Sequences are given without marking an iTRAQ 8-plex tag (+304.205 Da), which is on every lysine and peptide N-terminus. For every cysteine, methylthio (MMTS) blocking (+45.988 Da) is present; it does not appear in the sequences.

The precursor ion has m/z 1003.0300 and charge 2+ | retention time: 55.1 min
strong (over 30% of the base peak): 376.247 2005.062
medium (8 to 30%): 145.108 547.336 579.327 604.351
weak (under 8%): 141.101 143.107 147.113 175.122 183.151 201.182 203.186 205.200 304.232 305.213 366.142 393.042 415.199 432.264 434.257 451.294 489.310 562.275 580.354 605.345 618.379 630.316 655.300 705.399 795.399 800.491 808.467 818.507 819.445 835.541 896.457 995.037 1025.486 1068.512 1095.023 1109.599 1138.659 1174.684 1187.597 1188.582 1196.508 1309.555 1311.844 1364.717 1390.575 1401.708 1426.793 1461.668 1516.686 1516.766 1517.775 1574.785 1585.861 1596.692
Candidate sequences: {"AIDTIYQTTDFSGIR": "99%"}
Share of listed intensity explained: 51%
Bonds covered: 8 of 14
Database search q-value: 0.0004
Source protein: Disintegrin and metalloproteinase domain-containing protein 10 (ADAM10, O14672)
Location: 252-266
Taxon: Homo sapiens
Observed mass: 2004.045 Da
Residues the ladder does not order: I2-D3, Y6-Q7, T9-D10, S12-R15
Peak identities: 2005.062 (precursor+), 376.247 (b1+), 604.351 (b3+), 579.327 (y5+), 305.213 (whole tag), 1401.708 (y12+), 705.399 (b4+), 818.507 (b5+), 795.399 (y7+), 432.264 (y4+), 896.457 (y8+), 800.491 (b5-H2O+), 1109.599 (b7+)

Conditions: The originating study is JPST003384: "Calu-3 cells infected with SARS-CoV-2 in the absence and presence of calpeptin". Sample: Homo sapiens. Sample conditions: strain: Calu-3; material: cells. The protein sample was treated with trypsin for digestion. Instrument for these spectra: TripleTOF 5600.